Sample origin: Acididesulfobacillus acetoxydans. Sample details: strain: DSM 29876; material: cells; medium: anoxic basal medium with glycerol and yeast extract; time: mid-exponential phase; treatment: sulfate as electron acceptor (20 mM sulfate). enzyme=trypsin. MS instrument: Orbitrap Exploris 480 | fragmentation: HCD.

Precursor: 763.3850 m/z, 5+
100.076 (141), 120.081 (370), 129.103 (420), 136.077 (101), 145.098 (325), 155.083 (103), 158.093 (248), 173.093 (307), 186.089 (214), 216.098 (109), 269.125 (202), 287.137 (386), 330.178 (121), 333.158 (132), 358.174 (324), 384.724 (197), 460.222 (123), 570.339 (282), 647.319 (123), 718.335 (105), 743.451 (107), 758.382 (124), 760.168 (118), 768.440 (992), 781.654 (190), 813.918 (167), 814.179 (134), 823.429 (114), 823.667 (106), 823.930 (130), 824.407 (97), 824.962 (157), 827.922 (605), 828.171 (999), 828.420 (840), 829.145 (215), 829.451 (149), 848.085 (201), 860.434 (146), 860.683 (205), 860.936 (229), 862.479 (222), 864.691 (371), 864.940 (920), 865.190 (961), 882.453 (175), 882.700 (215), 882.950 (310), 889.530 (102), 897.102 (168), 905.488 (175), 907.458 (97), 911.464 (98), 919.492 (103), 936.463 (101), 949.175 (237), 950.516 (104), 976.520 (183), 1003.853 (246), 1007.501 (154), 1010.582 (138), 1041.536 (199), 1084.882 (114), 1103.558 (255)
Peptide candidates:
1. ATNAFGENYMETHNDVLEKYGKYGLAKPTPANLR - probable, 90%
Modifications: none; Chemical formula: C169H258N46O53S; Matched intensity: 33%; Bond coverage: 11 of 33; Protein: Adenylyl-sulfate reductase (DEACI_0465, A0A8S0XAH9); Taxon: Acididesulfobacillus acetoxydans
Explained peaks:
  570.339 y5
  768.440 y7
  384.724 y7++
  824.962 y15++
  862.479 y23+++
  905.488 y24+++
  949.175 y25+++
  1041.536 y27+++
  1103.558 y29+++
  173.093 b2
  287.137 b3
  358.174 b4
  158.093 y1-NH3
  155.083 b2-H2O
  269.125 b3-H2O
  145.098 a2
  330.178 a4
  333.158 int NAF
  120.081 Imm-F
  136.077 Imm-Y